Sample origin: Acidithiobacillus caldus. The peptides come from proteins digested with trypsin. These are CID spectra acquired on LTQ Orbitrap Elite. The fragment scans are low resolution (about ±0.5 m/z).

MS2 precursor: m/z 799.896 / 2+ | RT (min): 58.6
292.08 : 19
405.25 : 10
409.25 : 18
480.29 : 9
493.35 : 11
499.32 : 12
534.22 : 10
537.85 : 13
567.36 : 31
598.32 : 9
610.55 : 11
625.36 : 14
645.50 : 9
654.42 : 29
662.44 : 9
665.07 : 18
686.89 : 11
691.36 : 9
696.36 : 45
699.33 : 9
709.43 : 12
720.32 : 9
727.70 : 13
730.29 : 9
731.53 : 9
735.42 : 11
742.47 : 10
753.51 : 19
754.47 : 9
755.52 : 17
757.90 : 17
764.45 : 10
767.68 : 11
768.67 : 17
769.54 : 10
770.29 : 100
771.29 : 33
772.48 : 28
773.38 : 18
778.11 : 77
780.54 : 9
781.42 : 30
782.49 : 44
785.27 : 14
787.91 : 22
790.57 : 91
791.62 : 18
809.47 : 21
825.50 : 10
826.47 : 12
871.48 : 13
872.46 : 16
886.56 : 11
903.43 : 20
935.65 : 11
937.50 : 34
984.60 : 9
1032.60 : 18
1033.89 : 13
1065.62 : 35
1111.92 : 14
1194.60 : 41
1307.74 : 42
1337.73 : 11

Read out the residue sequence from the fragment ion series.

The 2+ precursor at m/z 799.896 corresponds to a neutral mass of 1597.777 Da.

Here is the y series, read from the C-terminus and starting from water plus a proton (19.018):
y ion 409.25: +390.23 = residues not identified by this step
y ion 480.29: +71.04 = A
y ion 567.36: +87.07 = S
y ion 696.36: +129.00 = E
y ion 809.47: +113.11 = L/I
y ion 937.50: +128.03 = K/Q
y ion 1065.62: +128.12 = K/Q
y ion 1194.60: +128.98 = E
y ion 1307.74: +113.14 = L/I
Beyond the last y ion, up to the whole peptide (MH+): 291.04 = a gap that fits K/Q + Y (order open)

b ladder as read from the N-terminus, with a proton (1.007) as the base:
b2 292.08: +291.07 = a gap that fits K/Q + Y (order open)
b3 405.25: +113.17 = L/I
b4 534.22: +128.97 = E
b5 662.44: +128.22 = K/Q
b7 903.43: +240.99 = a gap that fits K/Q + L/I (order open)
b8 1032.60: +129.17 = E
b ion 1337.73: +305.13 = residues not identified by this step
Last b ion to MH+ minus water: 243.04 = a gap that fits D + K/Q, or E + N, or G + W, or R + S (order open)

The complement of y 409.25 lies 147.19 from b 1337.73: F

These singly charged ions give only part of the sequence: <gap 291.07>LE(K/Q)(K/Q)LESAF<gap 243.04>. Leu and Ile weigh the same, so both are written L.

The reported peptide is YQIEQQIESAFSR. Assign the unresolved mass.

- YQ: calculated 291.122, observed 291.07
- SR: calculated 243.133, observed 243.04
Whole peptide: calculated 1597.774 Da, measured 1597.777.

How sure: 99%
Annotated peaks: 292.08 [b2], 405.25 [b3], 409.25 [y3], 480.29 [y4], 534.22 [b4], 567.36 [y5], 654.42 [y11^2], 662.44 [b5], 696.36 [y6], 809.47 [y7], 886.56 [b7-17], 903.43 [b7], 937.50 [y8], 1032.60 [b8], 1065.62 [y9], 1194.60 [y10], 1307.74 [y11], 1337.73 [b11]